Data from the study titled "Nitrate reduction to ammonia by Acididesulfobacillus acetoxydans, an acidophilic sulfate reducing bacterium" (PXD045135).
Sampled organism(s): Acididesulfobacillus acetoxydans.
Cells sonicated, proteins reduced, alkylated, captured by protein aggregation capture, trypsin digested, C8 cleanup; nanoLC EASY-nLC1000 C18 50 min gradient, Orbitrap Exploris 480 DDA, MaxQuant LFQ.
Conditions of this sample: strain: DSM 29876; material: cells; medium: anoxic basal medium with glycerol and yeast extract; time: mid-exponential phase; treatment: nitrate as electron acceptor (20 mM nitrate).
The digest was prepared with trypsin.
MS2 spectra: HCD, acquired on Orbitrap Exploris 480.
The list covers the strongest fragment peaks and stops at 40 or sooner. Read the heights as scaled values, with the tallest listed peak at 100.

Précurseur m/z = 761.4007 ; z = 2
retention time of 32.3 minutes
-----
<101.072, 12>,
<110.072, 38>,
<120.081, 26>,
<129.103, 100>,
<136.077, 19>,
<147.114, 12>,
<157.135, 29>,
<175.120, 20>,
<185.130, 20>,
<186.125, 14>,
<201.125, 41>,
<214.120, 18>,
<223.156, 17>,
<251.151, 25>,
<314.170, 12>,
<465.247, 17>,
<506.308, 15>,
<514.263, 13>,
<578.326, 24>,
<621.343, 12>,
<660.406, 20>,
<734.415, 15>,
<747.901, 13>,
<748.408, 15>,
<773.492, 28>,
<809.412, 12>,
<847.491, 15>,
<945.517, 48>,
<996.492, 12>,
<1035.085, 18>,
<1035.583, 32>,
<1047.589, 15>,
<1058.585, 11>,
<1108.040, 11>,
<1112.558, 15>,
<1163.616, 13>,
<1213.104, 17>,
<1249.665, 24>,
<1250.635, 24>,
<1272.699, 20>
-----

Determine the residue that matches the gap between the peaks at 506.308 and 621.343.
A difference of 115.035 is observed; it matches aspartate (D), residue mass 115.027.

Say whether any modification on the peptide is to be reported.
No reportable modification.

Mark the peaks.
{"y1 +R": 175.12, "y4 +IFA": 506.31, "y5 +D": 621.34, "y6 +L": 734.42, "y7 +L": 847.49, "y9 +AE": 1047.59, "y11 +SD": 1249.67, "b11-NH3": 1112.56, "immonium F": 120.08}

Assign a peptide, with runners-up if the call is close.
SGKSDAELLDIFAR (very high)

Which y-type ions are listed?
y1, y4, y5, y6, y7, y9 and y11.

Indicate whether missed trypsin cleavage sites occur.
missed=1; after K3.

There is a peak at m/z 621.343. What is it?
m/z 621.343 represents y5, namely the last 5 residues (DIFAR), charge 1+.